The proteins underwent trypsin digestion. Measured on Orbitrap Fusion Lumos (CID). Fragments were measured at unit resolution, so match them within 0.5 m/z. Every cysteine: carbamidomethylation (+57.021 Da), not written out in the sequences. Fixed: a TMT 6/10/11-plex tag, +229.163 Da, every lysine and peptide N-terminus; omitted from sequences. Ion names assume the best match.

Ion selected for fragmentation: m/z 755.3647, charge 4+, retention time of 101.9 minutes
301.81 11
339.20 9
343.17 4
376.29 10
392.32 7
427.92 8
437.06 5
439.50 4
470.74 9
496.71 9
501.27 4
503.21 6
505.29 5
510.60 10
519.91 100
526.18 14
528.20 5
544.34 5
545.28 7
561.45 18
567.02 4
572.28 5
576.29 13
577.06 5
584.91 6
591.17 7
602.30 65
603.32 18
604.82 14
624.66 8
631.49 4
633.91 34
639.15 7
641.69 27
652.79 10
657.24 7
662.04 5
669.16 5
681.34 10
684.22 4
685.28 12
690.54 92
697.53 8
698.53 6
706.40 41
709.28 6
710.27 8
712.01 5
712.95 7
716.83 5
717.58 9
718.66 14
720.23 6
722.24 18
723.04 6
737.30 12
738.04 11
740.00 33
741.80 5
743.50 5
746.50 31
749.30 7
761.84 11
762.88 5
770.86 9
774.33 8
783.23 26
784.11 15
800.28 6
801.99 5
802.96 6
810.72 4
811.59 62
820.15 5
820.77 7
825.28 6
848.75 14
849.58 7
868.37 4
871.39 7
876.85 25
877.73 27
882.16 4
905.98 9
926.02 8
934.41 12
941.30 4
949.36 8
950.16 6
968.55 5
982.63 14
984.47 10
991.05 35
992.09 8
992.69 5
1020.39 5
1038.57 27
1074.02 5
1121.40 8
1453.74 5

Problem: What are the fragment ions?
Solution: y3^2 or b4^2 at 301.81 | y4-98^2 at 343.17 | y1 at 376.29 | y5^2 at 427.92 | y7-98^2 at 470.74 | b3 at 503.21 | y2 at 505.29 | y7^2 at 519.91 | b8^2 at 561.45 | y8^2 at 576.29 | y9-98^2 at 584.91 | y3 or b4 at 602.30 | b9^2 at 604.82 | y9^2 at 633.91 | y4-98 at 685.28 | y10^2 at 690.54 | y11^2 at 740.00 | b5 at 749.30 | b12-18^2 at 761.84 | b12^2 at 770.86 | y4 or y12^2 at 783.23 | b13-18^2 at 811.59 | y13^2 at 848.75 | b14^2 at 876.85 | y14^2 at 905.98 | b15^2 at 934.41 | b16^2 at 991.05 | y7 at 1038.57 | b8 at 1121.40 | b11 at 1453.74

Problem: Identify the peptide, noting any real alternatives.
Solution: DASVFQDESNMSVLDIPSAT[+79.9663]PEK 0.95

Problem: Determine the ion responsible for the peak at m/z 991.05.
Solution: The peak at m/z 991.05 belongs to b16^2, i.e. the first 16 residues (DASVFQDESNMSVLDI), charge 2+.